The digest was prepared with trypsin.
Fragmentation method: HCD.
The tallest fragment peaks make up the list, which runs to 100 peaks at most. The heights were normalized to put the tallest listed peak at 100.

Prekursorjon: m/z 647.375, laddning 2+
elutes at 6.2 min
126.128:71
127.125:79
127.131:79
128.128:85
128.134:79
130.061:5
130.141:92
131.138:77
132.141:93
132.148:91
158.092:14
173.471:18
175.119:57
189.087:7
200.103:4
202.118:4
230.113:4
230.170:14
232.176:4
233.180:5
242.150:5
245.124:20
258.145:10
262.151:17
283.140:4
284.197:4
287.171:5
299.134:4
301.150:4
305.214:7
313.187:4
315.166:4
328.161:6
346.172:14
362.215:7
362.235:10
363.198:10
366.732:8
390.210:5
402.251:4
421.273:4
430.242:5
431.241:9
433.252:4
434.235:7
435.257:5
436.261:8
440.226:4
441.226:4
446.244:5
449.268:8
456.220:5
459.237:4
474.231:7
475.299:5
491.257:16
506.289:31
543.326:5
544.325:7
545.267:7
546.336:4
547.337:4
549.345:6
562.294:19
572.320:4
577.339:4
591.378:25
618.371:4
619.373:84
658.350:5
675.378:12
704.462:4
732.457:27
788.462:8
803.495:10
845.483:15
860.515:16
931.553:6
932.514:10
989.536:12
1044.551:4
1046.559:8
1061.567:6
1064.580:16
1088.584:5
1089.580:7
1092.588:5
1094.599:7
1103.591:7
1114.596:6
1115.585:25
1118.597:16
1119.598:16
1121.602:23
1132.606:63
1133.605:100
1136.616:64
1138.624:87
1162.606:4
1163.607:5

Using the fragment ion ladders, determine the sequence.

Neutral precursor mass: 1292.735 Da, from m/z 647.375 at charge 2+.

Starting from water plus a proton (19.018), the y series reads from the C-terminus:
y1 175.119: +156.101 = R
y2 262.151: +87.032 = S
y3 363.198: +101.047 = T
y4 434.235: +71.037 = A
y5 491.257: +57.022 = G
y6 562.294: +71.037 = A
y7 675.378: +113.084 = L/I
y8 788.462: +113.084 = L/I
y9 845.483: +57.021 = G
y10 932.514: +87.031 = S
Final y -> MH+: 361.23 = G with the terminal +304.21

Here is the b series, read from the N-terminus and starting from a proton (1.007):
b1 362.235: +361.228 = G with the terminal +304.21
b2 449.268: +87.033 = S
b3 506.289: +57.021 = G
b4 619.373: +113.084 = L/I
b5 732.457: +113.084 = L/I
b6 803.495: +71.038 = A
b7 860.515: +57.020 = G
b8 931.553: +71.038 = A
MH+ minus water minus the last b ion: 344.18 = a stretch of undetermined residues

Match: [+304.2054]-GSGLIAGATSR, calculated mass 1292.736 Da. The mass differences alone cannot distinguish L from I.

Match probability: 0.99
Assigned peaks:
- 175.119: y1
- 262.151: y2
- 363.198: y3
- 434.235: y4
- 491.257: y5
- 562.294: y6
- 675.378: y7
- 788.462: y8
- 845.483: y9
- 932.514: y10
- 362.235: b1
- 449.268: b2
- 506.289: b3
- 619.373: b4
- 732.457: b5
- 803.495: b6
- 860.515: b7
- 931.553: b8
- 158.092: y1-NH3
- 245.124: y2-NH3
- 346.172: y3-NH3
- 474.231: y5-NH3
- 545.267: y6-NH3
- 658.350: y7-NH3
- 421.273: a2
- 591.378: a4
- 704.462: a5
- 200.103: AGA internal
- 230.113: GAT internal
- 242.150: IAG internal
- 258.145: SGL internal
- 284.197: GLI internal
- 301.150: AGAT internal
- 313.187: IAGA internal
- 305.214: tag ion